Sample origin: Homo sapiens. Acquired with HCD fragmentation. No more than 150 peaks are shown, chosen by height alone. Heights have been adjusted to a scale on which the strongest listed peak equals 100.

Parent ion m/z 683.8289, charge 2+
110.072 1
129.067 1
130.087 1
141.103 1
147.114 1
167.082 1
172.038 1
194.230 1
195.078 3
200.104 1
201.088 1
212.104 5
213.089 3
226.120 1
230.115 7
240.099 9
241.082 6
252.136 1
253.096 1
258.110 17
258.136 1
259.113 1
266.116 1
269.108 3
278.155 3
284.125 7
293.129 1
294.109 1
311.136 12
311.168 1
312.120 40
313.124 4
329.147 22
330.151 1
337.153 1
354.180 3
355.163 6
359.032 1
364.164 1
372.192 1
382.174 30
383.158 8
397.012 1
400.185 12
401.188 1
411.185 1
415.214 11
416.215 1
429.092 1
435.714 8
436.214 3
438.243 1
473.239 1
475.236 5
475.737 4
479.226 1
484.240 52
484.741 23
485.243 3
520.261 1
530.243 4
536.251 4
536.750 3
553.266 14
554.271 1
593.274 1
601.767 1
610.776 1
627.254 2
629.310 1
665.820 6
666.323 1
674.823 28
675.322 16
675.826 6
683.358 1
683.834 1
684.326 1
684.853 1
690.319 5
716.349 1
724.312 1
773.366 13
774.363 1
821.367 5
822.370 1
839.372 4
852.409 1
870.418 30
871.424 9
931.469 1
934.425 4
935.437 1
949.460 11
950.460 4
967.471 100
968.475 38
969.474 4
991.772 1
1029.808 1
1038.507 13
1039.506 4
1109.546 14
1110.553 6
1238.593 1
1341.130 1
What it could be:
  QEAAPPGSVDHMK: high
PTMs: none | Share of listed intensity explained: 89% | Backbone bonds with an ion: 12 of 12 | Source protein: Cingulin (CGN, Q9P2M7) | Observed mass: 1365.643 Da | Residues the ladder does not order: none
Fragment ions: 967.471: y9; 484.240: y9²⁺; 312.120: b3-NH3; 968.475: y9 13C; 870.418: y8; 382.174: b4-H2O; 674.823: prec-H2O²⁺; 484.741: y9²⁺ 13C; 329.147: b3; 258.110: b2; 675.322: prec-H2O²⁺ 13C; 1109.546: y11; 553.266: internal-PPGSVD; 773.366: y7; 1038.507: y10; 400.185: b4; 311.136: b3-H2O; 415.214: y3; 949.460: y9-H2O; 240.099: b2-H2O; 871.424: y8 13C; 383.158: b4-NH3; 435.714: y8²⁺; 230.115: a2; 675.826: prec-H2O²⁺ 13C2; 241.082: b2-NH3; 1110.553: y11 13C; 475.236: y9-H2O²⁺; 1039.506: y10 13C; 969.474: y9 13C2; 475.737: y9-H2O²⁺ 13C; 530.243: y4; 934.425: b10-H2O; 313.124: b3-NH3 13C; 950.460: y9-H2O 13C; 536.251: b11-H2O²⁺; 278.155: y2; 269.108: internal-HM; 485.243: y9²⁺ 13C2; 536.750: b11-H2O²⁺ 13C; 436.214: y8²⁺ 13C; 110.072: immonium H; 852.409: y8-H2O; 774.363: y7 13C; 330.151: b3 13C; 1238.593: y12; 716.349: y6; 401.188: b4 13C; 610.776: b12²⁺; 554.271: internal-PPGSVD 13C; 601.767: b12-H2O²⁺; 593.274: internal-PGSVDH; 629.310: y5; 416.215: y3 13C; 259.113: b2 13C; 479.226: b5-H2O; 372.192: a4; 147.114: y1; 201.088: internal-EA; 252.136: internal-PPG; 253.096: internal-DH; 130.087: y1-NH3